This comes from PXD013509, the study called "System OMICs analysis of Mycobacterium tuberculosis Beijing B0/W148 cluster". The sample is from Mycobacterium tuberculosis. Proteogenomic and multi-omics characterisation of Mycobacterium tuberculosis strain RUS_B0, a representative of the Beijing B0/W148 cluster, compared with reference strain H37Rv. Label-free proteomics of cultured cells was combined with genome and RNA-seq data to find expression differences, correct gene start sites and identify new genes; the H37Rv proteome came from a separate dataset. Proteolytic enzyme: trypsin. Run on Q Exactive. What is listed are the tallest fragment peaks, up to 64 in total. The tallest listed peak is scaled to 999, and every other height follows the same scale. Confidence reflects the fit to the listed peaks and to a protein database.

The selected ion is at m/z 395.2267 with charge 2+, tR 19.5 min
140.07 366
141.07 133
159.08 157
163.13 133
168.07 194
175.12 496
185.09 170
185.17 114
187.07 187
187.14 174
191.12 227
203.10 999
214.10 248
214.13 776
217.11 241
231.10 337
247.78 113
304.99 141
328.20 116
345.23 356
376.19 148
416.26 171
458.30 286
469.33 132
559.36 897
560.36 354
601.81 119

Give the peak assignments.
y1 +R (175.12); y3 +AV (345.23); y4 +I (458.30); y5 +T (559.36); b2 +TE (231.10); y3-NH3 (328.20); a2 (203.10)

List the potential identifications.
TETIAVR (strong)

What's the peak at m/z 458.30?
m/z 458.30 is due to y4, that is, the last 4 residues (IAVR), charge 1+.

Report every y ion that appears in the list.
y1, y3, y4 and y5.